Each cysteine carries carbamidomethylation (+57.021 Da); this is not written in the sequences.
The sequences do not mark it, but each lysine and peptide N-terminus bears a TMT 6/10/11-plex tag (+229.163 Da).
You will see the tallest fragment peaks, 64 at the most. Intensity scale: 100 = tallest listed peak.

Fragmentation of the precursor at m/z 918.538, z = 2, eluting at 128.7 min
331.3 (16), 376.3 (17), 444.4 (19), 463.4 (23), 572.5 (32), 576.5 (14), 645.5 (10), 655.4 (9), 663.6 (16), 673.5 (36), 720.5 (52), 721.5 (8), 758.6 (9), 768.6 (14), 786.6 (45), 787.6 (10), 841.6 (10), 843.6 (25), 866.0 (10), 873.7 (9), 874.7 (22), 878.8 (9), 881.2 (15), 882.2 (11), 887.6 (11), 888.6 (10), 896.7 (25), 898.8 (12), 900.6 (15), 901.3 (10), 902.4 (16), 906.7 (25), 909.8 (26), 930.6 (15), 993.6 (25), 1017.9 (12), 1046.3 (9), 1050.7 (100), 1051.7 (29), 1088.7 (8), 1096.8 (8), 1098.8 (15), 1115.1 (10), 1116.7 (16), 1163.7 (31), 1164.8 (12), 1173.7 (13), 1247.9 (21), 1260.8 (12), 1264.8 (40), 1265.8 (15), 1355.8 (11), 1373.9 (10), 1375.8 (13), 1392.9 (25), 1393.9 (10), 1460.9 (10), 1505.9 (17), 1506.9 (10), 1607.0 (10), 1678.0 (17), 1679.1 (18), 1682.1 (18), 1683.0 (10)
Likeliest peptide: TIQTLGSWGSLSK
Posterior probability: 0.99
Chemical formula: C77[13C]8H140N18[15N]2O24
Calculated monoisotopic mass: 1835.0558 Da
Share of listed intensity explained: 73%
Cleavages seen: 12 of 12
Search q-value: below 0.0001
Protein match: Ras GTPase-activating protein 2 (RASA2, Q15283)
Position in protein: 544-556
Taxon: Homo sapiens
Neutral mass: 1835.061 Da
Order not shown by the fragments: none
Interpreted peaks:
y1 376.3
y2 463.4
y3 576.5
y4 663.6
y5 720.5
y6 906.7
y7 993.6
y8 1050.7
y9 1163.7
y10 1264.8
y11 1392.9
y12 1505.9
b1 331.3
b2 444.4
b3 572.5
b4 673.5
b5 786.6
b6 843.6
b7 930.6
b8 1116.7
b9 1173.7
b10 1260.8
b11 1373.9
b12 1460.9
y11-NH3 1375.8
b4-H2O 655.4
b5-H2O 768.6
b8-H2O 1098.8
b11-H2O 1355.8
a5 758.6
a8 1088.7
a4 or y4-H2O 645.5
precursor-H2O++ 909.8
y5 isotope 721.5
b5 isotope 787.6
y8 isotope 1051.7
y9 isotope 1164.8
y10 isotope 1265.8
y11 isotope 1393.9
y12 isotope 1506.9

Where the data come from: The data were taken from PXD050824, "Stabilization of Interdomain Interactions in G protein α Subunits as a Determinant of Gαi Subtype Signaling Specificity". The sample originates from Homo sapiens. Proteins were digested with trypsin. Instrument: Orbitrap Fusion; fragmentation: CID. Expect fragment mass errors of up to 0.5 m/z.